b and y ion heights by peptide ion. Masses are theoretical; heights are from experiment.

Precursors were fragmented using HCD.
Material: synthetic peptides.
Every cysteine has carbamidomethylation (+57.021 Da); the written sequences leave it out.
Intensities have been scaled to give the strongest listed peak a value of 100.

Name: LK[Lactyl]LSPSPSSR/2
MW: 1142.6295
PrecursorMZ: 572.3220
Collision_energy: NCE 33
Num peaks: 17
175.119 5 y1+
262.151 1 y2+
267.138 1 y5++
314.207 53 b2+
315.664 2 y6++
349.183 1 y3+
359.180 1 y7++
398.234 1 b7++
427.292 10 b3+
446.236 5 y4+
514.324 2 b4+
515.780 3 y9++
533.268 3 y5+
630.321 50 y6+
717.353 63 y7+
830.437 100 y8+
1030.553 7 y9+

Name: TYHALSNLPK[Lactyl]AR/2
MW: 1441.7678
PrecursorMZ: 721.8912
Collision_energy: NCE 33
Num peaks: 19
175.119 12 y1+
246.156 2 y2+
265.118 2 b2+
402.177 71 b3+
429.246 1 y7++
446.272 2 y3+
473.214 29 b4+
543.325 33 y4+
586.298 9 b5+
589.836 49 y10++
656.409 14 y5+
673.330 3 b6+
770.452 20 y6+
787.373 4 b7+
857.484 73 y7+
900.457 4 b8+
970.568 88 y8+
1041.605 100 y9+
1178.664 15 y10+

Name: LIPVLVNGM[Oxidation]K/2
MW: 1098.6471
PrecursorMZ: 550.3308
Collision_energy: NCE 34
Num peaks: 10
147.113 23 y1+
227.175 15 b2+
294.148 3 y2+
351.170 9 y3+
437.247 61 y8++
465.213 22 y4+
564.281 26 y5+
677.365 100 y6+
776.433 32 y7+
873.486 49 y8+

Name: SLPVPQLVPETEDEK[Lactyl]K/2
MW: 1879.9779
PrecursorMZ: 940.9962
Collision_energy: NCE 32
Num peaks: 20
147.113 16 y1+
201.123 32 b2+
298.176 35 b3+
347.229 5 y2+
397.245 17 b4+
476.271 7 y3+
494.297 1 b5+
591.298 10 y4+
694.351 1 y11++
720.341 4 y5+
735.440 2 b7+
742.878 42 y12++
821.389 3 y6+
840.938 6 y14++
950.431 4 y7+
1047.484 100 y8+
1146.552 18 y9+
1259.637 15 y10+
1484.748 33 y12+
1680.869 2 y14+

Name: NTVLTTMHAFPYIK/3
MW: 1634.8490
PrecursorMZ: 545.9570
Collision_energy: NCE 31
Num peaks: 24
147.113 80 y1+
216.098 63 b2+
260.197 30 y2+
260.660 1 y4++
315.166 11 b3+
334.194 3 y5++
423.260 11 y3+
438.242 38 y7++
503.763 22 y8++
520.313 47 y4+
529.298 1 b5+
554.286 33 y9++
604.810 60 y10++
607.305 2 b11++
661.352 100 y11++
667.381 32 y5+
710.886 30 y12++
738.419 43 y6+
761.410 4 y13++
875.477 31 y7+
1006.518 12 y8+
1107.566 14 y9+
1208.613 13 y10+
1376.667 1 b12+

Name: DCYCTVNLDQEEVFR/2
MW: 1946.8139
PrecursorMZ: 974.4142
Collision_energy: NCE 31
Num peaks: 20
175.119 37 y1+
276.065 100 b2+
322.187 28 y2+
421.256 19 y3+
439.128 30 b3+
550.298 15 y4+
599.159 7 b4+
624.815 1 y10++
679.341 11 y5+
700.207 1 b5+
799.275 2 b6+
807.400 22 y6+
922.427 33 y7+
1035.510 17 y8+
1149.553 71 y9+
1248.622 31 y10+
1269.487 1 b10+
1349.670 43 y11+
1509.700 16 y12+
1672.764 1 y13+

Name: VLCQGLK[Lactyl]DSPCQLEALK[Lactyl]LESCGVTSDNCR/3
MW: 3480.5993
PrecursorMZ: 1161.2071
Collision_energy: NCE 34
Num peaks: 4
175.119 100 y1+
213.160 20 b2+
671.354 16 b6+
908.389 42 y8+

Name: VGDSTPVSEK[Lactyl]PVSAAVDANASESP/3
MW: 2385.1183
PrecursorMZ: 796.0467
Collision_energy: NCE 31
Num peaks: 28
116.071 100 y1+
157.097 6 b2+
203.103 43 y2+
272.124 7 b3+
359.156 4 b4+
460.204 16 b5+
536.761 1 b10++
557.257 4 b6+
585.288 4 b11++
604.257 3 y6+
634.822 3 b12++
656.325 8 b7+
675.294 1 y7+
678.338 6 b13++
713.857 2 b14++
743.357 2 b8+
749.375 2 b15++
856.423 1 b17++
872.400 4 b9+
891.941 1 b18++
915.442 2 y18++
984.481 1 b20++
1072.516 24 b10+
1092.519 2 b22++
1118.496 1 y12+
1169.568 1 b11+
1268.637 5 b12+
1314.617 1 y14+

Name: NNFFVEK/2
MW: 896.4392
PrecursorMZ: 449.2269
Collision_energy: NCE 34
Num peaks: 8
147.113 100 y1+
229.093 20 b2+
276.155 45 y2+
375.224 56 y3+
376.162 9 b3+
522.292 49 y4+
669.361 27 y5+
783.404 8 y6+

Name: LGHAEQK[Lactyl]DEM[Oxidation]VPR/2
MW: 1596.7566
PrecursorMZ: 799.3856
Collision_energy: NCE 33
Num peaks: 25
171.113 1 b2+
175.119 9 y1+
272.172 43 y2+
308.172 100 b3+
371.240 11 y3+
379.209 38 b4+
476.230 1 b8++
508.251 25 b5+
518.276 9 y4+
540.751 1 b9++
610.285 1 y9++
614.269 2 b10++
636.310 13 b6+
647.318 21 y5+
714.333 55 y11++
742.844 20 y12++
762.345 20 y6+
836.426 11 b7+
951.453 12 b8+
962.461 20 y7+
1080.496 8 b9+
1090.520 25 y8+
1219.562 45 y9+
1290.599 55 y10+
1326.599 5 b11+